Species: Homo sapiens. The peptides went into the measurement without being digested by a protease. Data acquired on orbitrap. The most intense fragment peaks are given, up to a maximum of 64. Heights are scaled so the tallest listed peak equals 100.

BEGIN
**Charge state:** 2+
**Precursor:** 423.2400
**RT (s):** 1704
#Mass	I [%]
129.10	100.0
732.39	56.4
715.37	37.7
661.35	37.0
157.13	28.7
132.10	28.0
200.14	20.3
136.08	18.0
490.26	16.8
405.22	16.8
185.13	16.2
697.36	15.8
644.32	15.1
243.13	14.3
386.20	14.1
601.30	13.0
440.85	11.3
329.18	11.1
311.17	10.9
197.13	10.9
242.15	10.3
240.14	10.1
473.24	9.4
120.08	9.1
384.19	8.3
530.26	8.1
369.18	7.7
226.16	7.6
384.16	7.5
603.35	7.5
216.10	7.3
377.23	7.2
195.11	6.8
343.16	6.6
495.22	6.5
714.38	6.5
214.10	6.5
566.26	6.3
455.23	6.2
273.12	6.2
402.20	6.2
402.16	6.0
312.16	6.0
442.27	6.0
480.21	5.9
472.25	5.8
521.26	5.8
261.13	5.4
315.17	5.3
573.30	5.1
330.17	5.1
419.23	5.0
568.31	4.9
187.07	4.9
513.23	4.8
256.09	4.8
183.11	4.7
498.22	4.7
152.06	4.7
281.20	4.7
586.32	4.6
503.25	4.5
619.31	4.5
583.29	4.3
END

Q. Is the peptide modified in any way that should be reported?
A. None.

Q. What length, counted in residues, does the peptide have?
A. Residues: 8.

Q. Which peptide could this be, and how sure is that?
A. IAKEGSQL 99%

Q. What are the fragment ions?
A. [(132.10, "y1"), (157.13, "a2"), (185.13, "b2"), (242.15, "y2-18"), (243.13, "y2-17"), (273.12, "int GSQ"), (315.17, "int KEG"), (329.18, "y3-18"), (330.17, "y3-17"), (386.20, "y4-18"), (402.16, "int EGSQ"), (402.20, "int KEGS"), (442.27, "b4"), (568.31, "b6-18"), (586.32, "b6"), (644.32, "y6-17"), (661.35, "y6"), (697.36, "b7-17"), (714.38, "b7"), (715.37, "y7-17"), (732.39, "y7")]

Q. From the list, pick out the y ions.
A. y1, y6 and y7.